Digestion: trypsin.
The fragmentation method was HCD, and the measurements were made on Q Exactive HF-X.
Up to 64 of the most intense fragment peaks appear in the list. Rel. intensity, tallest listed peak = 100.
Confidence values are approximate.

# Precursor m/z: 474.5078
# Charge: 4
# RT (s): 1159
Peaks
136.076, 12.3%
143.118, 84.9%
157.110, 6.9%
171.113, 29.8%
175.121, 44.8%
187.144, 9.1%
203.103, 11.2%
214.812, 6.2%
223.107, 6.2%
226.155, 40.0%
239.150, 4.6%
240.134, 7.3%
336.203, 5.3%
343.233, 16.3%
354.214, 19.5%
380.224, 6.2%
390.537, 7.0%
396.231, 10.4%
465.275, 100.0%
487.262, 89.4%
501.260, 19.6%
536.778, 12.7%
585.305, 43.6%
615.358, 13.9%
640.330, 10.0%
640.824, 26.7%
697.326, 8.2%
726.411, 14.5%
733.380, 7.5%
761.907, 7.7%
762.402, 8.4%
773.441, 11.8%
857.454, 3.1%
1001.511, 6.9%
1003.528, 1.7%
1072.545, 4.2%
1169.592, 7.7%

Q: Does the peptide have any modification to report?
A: The answer is no.

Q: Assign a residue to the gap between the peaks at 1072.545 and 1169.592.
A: The distance between the peaks is 97.047, which fits the residue mass of proline (P), 97.053.

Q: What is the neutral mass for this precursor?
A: 1894.002 Da, from (m/z − 1.00728) × 4.

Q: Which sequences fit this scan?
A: AVTTPKQPAGSNQKPQSR
Estimated confidence: 0.99

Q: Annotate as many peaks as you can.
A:
- 487.262: y4
- 143.118: a2
- 175.121: y1
- 585.305: y11^2
- 226.155: internal PK
- 171.113: b2
- 501.260: y9^2
- 354.214: internal PKQ
- 726.411: b7
- 615.358: y5
- 536.778: y10^2
- 203.103: internal TT
- 640.330: y12-H2O^2
- 762.402: y14^2 iso1
- 1169.592: y11
- 761.907: y14^2
- 390.537: y11^3
- 157.110: y1-H2O
- 1001.511: y9
- 1072.545: y10
- 857.454: y7

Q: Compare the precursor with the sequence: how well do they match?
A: The computed m/z is 474.5078; the error is therefore 0.0 ppm.